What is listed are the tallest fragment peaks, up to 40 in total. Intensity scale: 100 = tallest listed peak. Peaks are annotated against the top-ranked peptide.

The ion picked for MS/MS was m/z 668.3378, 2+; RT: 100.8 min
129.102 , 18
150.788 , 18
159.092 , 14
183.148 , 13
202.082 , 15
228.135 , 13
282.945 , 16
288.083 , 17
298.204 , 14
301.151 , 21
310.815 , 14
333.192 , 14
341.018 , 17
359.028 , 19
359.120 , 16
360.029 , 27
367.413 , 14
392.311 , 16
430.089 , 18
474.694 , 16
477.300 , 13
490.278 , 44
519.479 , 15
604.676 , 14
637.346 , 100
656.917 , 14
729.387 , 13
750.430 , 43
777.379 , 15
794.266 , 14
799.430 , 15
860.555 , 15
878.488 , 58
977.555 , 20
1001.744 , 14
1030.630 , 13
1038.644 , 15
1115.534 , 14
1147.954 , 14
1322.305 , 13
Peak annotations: 637.346 = y5, 878.488 = y7, 490.278 = y4, 750.430 = y6, 977.555 = y8, 288.083 = internal DGD, 359.120 = b4
Putative peptide: ADGDVQLFPAFR
Conf.: 0.90
Modifications: none
Bond coverage: 5 of 11
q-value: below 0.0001
Order taken from the database: A1-D4, P9-R12

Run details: Organism of origin: Chlamydomonas reinhardtii. Recorded for this sample: material: soluble secretome of mating gametes; extract: SDS-PAGE gel slice, tryptic digest. The peptides result from digestion with trypsin. Mass spectrometer used: Orbitrap Fusion.